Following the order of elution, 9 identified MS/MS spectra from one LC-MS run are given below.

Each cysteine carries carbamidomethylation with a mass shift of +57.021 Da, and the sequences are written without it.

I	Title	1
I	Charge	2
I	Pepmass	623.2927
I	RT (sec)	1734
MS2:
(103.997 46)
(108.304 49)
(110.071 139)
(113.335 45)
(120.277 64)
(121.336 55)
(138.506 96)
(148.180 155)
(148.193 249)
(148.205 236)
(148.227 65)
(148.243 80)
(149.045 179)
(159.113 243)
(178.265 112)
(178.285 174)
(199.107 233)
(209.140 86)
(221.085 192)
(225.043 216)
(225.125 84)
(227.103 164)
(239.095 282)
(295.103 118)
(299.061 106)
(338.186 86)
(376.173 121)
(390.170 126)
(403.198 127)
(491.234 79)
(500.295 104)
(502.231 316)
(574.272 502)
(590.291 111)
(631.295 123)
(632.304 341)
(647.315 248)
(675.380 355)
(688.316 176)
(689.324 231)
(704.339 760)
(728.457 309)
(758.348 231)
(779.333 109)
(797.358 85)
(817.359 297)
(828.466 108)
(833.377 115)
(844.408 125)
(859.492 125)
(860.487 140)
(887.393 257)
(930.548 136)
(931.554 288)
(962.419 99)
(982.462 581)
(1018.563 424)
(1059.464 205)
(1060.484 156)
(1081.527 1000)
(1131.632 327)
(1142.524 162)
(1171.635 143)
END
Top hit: SVPEEGGATHVY
P(correct): 99%
Could also be: none close
Mods: none
Precursor mass error: +2.8 ppm
Backbone bonds with an ion: 9 of 11
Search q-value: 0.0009
Species: Homo sapiens
Assigned peaks: imm(H) at 110.071, a2 at 159.113, z3+H at 403.198, z5 at 574.272, y5 at 590.291, z6 at 631.295, z6+H at 632.304, y6 at 647.315, z7 at 688.316, z7+H at 689.324, y7 at 704.339, z8 at 817.359, y8 at 833.377, y9 at 962.419, c10 at 982.462, y10 at 1059.464, c11 at 1081.527, z11 at 1142.524

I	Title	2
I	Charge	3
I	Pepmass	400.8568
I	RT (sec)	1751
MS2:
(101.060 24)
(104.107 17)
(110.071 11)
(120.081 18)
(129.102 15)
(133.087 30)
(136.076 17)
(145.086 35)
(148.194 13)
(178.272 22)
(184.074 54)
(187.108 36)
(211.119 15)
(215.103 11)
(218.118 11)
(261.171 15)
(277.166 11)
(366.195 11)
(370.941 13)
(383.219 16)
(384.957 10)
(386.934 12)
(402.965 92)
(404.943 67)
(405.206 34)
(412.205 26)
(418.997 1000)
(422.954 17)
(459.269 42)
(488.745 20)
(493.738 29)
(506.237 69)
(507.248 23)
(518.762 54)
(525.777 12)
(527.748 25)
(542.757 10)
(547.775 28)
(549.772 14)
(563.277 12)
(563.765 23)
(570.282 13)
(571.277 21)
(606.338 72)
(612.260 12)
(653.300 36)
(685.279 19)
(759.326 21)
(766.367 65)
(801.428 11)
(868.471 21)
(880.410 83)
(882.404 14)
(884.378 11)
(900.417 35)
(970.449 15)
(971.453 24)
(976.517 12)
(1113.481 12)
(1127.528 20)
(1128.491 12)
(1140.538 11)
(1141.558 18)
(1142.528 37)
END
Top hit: DVARFCNRY
P(correct): 99%
Could also be: none close
Mods: only the fixed ones
Precursor mass error: -1.7 ppm
Backbone bonds with an ion: 6 of 8
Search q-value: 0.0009
Species: Homo sapiens
Assigned peaks: imm(F) at 120.081, imm(Y) at 136.076, a2 at 187.108, b2 at 215.103, c4 at 459.269, y7(2+) at 493.738, c8(2+) at 518.762, c5 at 606.338, y4 at 612.260, y5 at 759.326, c6 at 766.367, c7 at 880.410, z6+H at 900.417, z7 at 970.449, z7+H at 971.453

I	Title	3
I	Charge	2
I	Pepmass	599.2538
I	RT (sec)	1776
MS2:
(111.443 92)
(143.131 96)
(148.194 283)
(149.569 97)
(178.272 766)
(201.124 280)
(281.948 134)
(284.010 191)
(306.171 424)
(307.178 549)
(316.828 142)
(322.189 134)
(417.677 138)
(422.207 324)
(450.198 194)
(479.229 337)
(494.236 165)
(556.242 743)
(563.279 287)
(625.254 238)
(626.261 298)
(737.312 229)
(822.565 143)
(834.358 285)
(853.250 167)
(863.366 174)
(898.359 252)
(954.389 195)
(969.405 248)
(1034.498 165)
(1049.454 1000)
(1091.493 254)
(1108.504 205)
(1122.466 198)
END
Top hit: EVAPCM(+15.99)GDRF
P(correct): 99%
Could also be: none close
Mods: oxidation on M6
Precursor mass error: -2.0 ppm
Backbone bonds with an ion: 6 of 9
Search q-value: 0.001
Species: Homo sapiens
Assigned peaks: a2 at 201.124, z2 at 306.171, z2+H at 307.178, y2 at 322.189, z3+H at 422.207, z4+H at 479.229, y4 at 494.236, z5 at 625.254, z5+H at 626.261, y7-CH4SO at 834.358, y7 at 898.359, z8+H at 954.389, y8 at 969.405, c9 at 1049.454

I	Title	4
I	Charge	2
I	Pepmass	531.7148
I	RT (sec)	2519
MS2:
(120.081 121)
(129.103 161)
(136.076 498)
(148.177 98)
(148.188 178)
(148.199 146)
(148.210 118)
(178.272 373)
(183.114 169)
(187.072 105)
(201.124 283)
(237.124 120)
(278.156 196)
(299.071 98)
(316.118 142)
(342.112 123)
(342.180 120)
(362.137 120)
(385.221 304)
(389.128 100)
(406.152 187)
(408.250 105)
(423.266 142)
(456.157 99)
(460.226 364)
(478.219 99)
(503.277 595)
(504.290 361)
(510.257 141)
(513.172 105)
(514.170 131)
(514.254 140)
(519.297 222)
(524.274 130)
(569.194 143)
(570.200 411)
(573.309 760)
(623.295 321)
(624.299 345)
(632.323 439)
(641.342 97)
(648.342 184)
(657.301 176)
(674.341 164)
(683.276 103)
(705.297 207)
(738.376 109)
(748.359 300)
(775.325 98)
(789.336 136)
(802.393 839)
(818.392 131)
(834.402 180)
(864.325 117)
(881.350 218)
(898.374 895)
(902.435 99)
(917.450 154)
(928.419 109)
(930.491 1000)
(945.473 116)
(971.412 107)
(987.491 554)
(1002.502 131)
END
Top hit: ESYIGGNCY
P(correct): 99%
Could also be: none close
Mods: only the fixed ones
Precursor mass error: +2.5 ppm
Backbone bonds with an ion: 6 of 8
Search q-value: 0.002
Species: Homo sapiens
Assigned peaks: imm(Y) at 136.076, y2 at 342.112, internal-IGGN at 342.180, b3-H2O at 362.137, y3 at 456.157, c4 at 510.257, y4 at 513.172, y5 at 570.200, c6-H at 623.295, c6 at 624.299, y6 at 683.276, b8-NH3 at 864.325, b8 at 881.350, c8 at 898.374

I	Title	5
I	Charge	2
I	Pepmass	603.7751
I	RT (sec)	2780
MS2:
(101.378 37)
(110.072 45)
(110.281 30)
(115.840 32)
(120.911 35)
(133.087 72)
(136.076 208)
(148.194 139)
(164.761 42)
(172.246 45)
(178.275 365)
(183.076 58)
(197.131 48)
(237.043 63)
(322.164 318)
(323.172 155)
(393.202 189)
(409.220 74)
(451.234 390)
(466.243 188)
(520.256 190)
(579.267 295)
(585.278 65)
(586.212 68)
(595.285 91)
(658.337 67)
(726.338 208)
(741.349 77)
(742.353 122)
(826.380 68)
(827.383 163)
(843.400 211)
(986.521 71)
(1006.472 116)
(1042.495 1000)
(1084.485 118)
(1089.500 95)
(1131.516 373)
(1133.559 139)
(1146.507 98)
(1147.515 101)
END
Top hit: EAYTFEGARY
P(correct): 99%
Could also be: none close
Mods: none
Precursor mass error: +0.3 ppm
Backbone bonds with an ion: 8 of 9
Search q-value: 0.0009
Species: Homo sapiens
Assigned peaks: imm(Y) at 136.076, b2-H2O at 183.076, z2 at 322.164, z2+H at 323.172, z3 at 393.202, y3 at 409.220, z4+H at 451.234, y4 at 466.243, z5 at 579.267, y5 at 595.285, z6 at 726.338, y6 at 742.353, y7-NH3 at 826.380, z7 at 827.383, y7 at 843.400, y8 at 1006.472, c9 at 1042.495

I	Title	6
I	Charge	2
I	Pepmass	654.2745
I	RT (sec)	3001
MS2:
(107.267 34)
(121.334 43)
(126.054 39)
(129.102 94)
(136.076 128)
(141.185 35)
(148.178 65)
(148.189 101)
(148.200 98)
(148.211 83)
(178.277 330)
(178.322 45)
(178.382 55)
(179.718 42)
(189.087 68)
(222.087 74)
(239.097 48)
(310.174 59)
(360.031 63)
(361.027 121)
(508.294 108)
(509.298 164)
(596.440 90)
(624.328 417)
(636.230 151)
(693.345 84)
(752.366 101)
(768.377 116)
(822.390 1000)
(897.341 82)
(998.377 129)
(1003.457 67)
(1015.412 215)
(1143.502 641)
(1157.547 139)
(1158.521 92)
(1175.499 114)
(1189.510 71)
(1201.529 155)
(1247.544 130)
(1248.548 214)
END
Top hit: DTYCEDLTKY
P(correct): 99%
Could also be: none close
Mods: only the fixed ones
Precursor mass error: -3.3 ppm
Backbone bonds with an ion: 5 of 9
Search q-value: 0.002
Species: Homo sapiens
Assigned peaks: imm(Y) at 136.076, a2 at 189.087, y2 at 310.174, z4 at 508.294, z4+H at 509.298, z5+H at 624.328, z6 at 752.366, y6 at 768.377, b7 at 897.341, b8 at 998.377, c8 at 1015.412, c9 at 1143.502, y9-NH3 at 1175.499

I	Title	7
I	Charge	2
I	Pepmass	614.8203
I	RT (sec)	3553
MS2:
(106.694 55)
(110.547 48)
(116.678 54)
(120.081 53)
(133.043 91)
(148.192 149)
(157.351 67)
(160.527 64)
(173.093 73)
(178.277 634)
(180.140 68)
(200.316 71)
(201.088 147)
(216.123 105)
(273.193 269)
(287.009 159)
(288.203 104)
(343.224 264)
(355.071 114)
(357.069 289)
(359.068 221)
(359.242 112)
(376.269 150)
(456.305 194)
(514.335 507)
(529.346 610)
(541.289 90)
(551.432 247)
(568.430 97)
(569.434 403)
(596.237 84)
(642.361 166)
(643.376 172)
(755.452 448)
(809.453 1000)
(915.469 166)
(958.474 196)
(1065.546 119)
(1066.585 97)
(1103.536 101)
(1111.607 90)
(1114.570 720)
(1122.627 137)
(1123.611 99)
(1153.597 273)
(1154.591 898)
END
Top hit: EAICPEGIARL
P(correct): 99%
Could also be: none close
Mods: only the fixed ones
Precursor mass error: -1.7 ppm
Backbone bonds with an ion: 9 of 10
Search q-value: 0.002
Species: Homo sapiens
Assigned peaks: imm(C(cam)) at 133.043, a2 at 173.093, b2 at 201.088, z2+H at 273.193, y2 at 288.203, z3 at 343.224, y3 at 359.242, z4 at 456.305, z5+H at 514.335, y5 at 529.346, y10-H2O(2+) at 541.289, z6 at 642.361, z6+H at 643.376, y7 at 755.452, y8 at 915.469, c9 at 958.474, c10 at 1114.570

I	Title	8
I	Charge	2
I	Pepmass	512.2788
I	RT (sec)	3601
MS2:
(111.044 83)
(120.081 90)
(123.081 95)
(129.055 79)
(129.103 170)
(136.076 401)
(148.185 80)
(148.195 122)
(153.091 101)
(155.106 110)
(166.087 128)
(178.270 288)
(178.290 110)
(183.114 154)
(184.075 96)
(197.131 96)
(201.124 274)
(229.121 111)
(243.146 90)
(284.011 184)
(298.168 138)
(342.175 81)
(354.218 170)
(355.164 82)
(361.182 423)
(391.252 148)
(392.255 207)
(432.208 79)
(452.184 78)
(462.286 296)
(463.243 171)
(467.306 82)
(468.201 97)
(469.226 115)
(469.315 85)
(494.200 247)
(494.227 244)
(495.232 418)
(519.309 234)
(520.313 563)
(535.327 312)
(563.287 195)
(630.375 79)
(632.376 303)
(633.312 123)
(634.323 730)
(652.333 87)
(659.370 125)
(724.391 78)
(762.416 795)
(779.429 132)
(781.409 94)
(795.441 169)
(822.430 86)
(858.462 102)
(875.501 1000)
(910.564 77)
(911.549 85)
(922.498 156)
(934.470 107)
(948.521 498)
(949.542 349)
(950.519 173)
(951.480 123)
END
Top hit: EVYPGAKLF
P(correct): 99%
Could also be: none close
Mods: none
Precursor mass error: -0.6 ppm
Backbone bonds with an ion: 7 of 8
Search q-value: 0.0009
Species: Homo sapiens
Assigned peaks: imm(F) at 120.081, imm(Y) at 136.076, y1 at 166.087, a2 at 201.124, b2 at 229.121, internal-PGAK at 354.218, z3 at 391.252, z3+H at 392.255, z4 at 462.286, z5 at 519.309, z5+H at 520.313, y5 at 535.327, c5 at 563.287, y6 at 632.376, c6-H at 633.312, c6 at 634.323, c7 at 762.416, z7 at 779.429, y7 at 795.441, b8 at 858.462, c8 at 875.501

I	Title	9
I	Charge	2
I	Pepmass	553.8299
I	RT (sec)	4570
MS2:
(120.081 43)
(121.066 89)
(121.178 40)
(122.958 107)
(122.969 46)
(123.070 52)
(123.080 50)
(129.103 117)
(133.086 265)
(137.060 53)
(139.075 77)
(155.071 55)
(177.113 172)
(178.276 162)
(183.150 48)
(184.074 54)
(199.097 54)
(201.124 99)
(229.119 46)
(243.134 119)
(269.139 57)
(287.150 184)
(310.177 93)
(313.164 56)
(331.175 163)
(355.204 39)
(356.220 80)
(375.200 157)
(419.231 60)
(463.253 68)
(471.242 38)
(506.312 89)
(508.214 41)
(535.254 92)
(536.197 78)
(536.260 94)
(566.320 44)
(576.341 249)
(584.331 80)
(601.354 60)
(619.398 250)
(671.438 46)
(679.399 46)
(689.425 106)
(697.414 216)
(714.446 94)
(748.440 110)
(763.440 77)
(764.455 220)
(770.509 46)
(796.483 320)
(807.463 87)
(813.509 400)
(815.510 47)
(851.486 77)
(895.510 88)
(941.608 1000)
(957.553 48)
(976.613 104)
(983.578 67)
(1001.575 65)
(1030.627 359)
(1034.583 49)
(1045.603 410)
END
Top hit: VSREILVKY
P(correct): 85%
Could also be: something else - 15%
Mods: none
Precursor mass error: -3.9 ppm
Backbone bonds with an ion: 4 of 8
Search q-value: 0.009
Species: Homo sapiens
Assigned peaks: y2 at 310.177, z4 at 506.312, c5-H at 601.354, z5 at 619.398, z6 at 748.440, y6 at 764.455, c7-H at 813.509, c8-H at 941.608

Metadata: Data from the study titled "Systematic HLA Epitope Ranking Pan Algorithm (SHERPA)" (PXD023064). Material from Homo sapiens was analysed. Note that the peptides were measured with no protease digestion. Tandem mass spectra were obtained on Orbitrap Fusion Lumos by means of EThcD fragmentation.